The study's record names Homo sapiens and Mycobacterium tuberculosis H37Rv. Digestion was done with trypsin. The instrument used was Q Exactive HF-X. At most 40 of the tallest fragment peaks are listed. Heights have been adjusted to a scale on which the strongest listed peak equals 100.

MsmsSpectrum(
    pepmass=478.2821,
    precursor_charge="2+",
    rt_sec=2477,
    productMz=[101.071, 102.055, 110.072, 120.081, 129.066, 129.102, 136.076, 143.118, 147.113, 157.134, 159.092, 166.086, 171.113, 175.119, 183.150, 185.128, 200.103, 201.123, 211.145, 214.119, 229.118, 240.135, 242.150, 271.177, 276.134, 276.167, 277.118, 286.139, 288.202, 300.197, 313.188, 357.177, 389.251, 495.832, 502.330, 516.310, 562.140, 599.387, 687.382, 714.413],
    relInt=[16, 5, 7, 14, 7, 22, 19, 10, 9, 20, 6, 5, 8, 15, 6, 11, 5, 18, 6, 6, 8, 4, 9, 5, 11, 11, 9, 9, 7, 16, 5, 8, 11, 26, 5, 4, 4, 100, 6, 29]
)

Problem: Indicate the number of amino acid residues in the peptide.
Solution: It contains 9 residues.

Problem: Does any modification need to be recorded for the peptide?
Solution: No.

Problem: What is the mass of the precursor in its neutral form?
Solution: 954.550 Da; that is (m/z − 1.00728) times 2.

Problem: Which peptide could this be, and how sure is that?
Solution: AGIDPITLR (confident, 99%)

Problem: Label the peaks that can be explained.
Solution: 101.071 (a2), 129.066 (b2), 143.118 (internal GI-CO), 171.113 (internal GI), 175.119 (y1), 183.150 (internal PI-CO), 201.123 (internal ID-CO), 211.145 (internal PI), 229.118 (internal ID), 242.150 (b3), 271.177 (y2-NH3), 286.139 (internal GID), 288.202 (y2), 300.197 (y5 2+), 357.177 (b4), 389.251 (y3), 502.330 (y4), 599.387 (y5), 714.413 (y6)